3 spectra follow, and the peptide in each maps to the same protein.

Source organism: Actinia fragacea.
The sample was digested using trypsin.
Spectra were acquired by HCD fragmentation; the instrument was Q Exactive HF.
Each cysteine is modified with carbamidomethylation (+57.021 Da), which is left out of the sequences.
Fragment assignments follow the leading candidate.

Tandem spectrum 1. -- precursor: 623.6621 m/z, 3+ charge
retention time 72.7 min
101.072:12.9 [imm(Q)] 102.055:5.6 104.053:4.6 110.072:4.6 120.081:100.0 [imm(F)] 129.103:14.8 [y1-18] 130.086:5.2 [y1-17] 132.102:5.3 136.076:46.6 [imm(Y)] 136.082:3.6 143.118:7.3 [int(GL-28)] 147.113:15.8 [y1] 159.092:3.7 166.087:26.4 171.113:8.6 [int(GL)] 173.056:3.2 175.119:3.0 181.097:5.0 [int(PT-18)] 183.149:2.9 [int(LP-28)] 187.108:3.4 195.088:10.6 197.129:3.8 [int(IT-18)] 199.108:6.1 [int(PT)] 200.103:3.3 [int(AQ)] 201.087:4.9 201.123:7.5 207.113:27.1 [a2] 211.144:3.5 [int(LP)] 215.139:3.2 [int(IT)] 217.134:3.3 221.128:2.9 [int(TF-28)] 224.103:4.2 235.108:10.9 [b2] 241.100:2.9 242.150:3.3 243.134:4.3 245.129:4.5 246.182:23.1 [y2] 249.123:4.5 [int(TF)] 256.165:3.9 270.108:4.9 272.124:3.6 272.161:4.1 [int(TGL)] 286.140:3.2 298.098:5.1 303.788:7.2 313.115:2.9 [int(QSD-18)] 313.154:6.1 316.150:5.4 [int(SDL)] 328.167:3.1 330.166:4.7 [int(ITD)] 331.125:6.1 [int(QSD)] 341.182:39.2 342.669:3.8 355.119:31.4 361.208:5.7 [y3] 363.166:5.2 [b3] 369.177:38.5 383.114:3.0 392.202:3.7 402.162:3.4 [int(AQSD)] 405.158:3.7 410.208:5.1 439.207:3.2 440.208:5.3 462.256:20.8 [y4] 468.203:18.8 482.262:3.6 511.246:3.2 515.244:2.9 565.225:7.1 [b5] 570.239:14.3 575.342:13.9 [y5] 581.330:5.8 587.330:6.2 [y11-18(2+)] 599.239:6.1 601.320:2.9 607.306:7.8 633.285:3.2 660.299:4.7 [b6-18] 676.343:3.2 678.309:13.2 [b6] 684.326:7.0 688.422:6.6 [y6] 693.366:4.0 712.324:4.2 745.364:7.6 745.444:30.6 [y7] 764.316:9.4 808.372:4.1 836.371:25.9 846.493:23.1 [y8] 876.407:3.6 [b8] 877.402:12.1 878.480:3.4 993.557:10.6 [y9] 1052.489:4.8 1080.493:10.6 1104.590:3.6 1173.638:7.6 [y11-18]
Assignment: YAQSDLPTFTGLITDVK
Est. probability: 99%

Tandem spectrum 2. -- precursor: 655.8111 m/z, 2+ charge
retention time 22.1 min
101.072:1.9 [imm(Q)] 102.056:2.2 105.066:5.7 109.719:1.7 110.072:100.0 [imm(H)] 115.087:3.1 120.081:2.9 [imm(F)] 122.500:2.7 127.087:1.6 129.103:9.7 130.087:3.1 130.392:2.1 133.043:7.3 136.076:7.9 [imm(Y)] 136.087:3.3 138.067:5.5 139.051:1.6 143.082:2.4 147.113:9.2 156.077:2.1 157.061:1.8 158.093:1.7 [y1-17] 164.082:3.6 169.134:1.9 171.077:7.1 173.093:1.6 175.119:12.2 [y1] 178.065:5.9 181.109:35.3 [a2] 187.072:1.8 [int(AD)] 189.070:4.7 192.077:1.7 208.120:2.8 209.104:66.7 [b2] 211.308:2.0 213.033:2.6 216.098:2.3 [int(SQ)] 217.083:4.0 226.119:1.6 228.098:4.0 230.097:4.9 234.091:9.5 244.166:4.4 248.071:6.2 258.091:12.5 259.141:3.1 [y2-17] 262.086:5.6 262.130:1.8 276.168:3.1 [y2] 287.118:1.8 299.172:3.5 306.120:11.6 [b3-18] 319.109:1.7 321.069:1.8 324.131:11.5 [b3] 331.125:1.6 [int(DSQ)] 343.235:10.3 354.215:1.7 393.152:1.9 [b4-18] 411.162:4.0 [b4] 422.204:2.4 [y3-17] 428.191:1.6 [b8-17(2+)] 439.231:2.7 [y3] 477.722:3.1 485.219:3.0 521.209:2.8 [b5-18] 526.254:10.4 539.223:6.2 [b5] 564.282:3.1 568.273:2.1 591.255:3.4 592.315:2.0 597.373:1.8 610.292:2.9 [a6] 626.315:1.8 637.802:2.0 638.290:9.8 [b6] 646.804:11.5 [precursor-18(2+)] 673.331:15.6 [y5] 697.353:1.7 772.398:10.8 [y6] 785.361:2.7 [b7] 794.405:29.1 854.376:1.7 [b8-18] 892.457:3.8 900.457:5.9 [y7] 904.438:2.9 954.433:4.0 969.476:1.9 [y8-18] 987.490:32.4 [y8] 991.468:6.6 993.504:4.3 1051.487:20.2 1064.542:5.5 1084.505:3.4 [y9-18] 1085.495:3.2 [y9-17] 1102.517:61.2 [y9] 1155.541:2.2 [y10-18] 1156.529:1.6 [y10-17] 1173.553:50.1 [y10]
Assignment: HADSQVFSYTR
Est. probability: 99%

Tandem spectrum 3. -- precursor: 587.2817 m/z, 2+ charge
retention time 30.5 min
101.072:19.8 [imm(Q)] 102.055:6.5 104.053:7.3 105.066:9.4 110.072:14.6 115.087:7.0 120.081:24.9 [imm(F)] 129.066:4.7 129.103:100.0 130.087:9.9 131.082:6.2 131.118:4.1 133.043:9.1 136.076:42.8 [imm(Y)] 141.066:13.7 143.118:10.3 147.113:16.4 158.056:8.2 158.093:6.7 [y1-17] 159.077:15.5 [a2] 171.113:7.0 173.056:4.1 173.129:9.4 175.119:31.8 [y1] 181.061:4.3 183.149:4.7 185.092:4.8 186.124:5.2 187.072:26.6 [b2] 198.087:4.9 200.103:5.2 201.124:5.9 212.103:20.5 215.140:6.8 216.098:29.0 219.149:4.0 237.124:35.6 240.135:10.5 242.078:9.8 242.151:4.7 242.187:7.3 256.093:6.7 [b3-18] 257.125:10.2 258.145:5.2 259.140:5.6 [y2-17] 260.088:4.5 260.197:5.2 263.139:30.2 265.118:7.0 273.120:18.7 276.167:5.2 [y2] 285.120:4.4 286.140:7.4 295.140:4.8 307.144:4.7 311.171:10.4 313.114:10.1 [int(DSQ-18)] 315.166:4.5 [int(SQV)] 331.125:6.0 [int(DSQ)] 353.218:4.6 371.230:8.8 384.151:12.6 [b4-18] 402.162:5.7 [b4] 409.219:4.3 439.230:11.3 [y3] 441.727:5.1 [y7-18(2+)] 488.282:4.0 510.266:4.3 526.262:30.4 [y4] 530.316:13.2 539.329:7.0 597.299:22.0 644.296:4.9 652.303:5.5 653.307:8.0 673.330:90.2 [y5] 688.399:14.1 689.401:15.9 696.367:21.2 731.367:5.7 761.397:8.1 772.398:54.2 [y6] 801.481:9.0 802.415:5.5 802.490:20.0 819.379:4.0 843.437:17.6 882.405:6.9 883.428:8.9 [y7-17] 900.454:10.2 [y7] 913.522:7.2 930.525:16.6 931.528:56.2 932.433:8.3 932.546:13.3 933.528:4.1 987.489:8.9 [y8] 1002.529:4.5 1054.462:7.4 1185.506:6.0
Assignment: ADSQVFSYTR
Est. probability: 99%

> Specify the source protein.
Neutral and basic amino acid transport protein rBAT-like (LOC116304662, A0A6P8ITS1, Actinia tenebrosa).

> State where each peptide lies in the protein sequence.
YAQSDLPTFTGLITDVK (334-350), HADSQVFSYTR (494-504), ADSQVFSYTR (495-504).

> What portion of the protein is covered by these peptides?
Residues covered: 28; residues in the protein: 568; coverage: 5%.